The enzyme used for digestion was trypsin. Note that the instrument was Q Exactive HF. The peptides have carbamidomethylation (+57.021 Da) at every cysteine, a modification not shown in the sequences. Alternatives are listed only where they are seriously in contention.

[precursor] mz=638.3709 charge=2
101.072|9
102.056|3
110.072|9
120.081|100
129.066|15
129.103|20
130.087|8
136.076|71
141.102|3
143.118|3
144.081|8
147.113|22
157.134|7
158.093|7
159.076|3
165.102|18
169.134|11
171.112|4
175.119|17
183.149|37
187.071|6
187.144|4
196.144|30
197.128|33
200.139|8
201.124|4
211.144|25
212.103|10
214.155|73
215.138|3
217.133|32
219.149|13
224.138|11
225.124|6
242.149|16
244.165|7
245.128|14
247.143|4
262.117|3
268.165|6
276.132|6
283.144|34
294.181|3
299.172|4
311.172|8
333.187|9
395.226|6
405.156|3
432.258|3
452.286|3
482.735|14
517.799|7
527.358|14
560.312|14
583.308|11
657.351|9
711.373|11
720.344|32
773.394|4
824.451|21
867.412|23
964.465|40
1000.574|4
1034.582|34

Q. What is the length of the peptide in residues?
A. The peptide is 11 residues long.

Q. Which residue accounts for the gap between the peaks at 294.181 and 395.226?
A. The gap is 101.045, which matches threonine (T), residue mass 101.048.

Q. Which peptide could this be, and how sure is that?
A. QIPIIQSTTFK (0.99)

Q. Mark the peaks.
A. 101.07 is a1 | 120.08 is Imm-F | 129.10 is y1-H2O | 130.09 is y1-NH3 | 147.11 is y1 | 214.16 is a2 | 224.14 is b2-H2O | 225.12 is b2-NH3 | 242.15 is b2 | 294.18 is y2 | 395.23 is y3 | 452.29 is b4 | 517.80 is y9 2+ | 583.31 is y5 | 711.37 is y6 | 824.45 is y7 | 1034.58 is y9

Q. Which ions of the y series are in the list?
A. y1, y2, y3, y5, y6, y7 and y9.

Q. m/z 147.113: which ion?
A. The ion observed at m/z 147.113 is y1. It represents the last residue (K), charge 1+.

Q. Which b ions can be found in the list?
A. b2 and b4.

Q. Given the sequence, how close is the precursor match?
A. Calculation gives m/z 638.3690, hence an error of +3.0 ppm.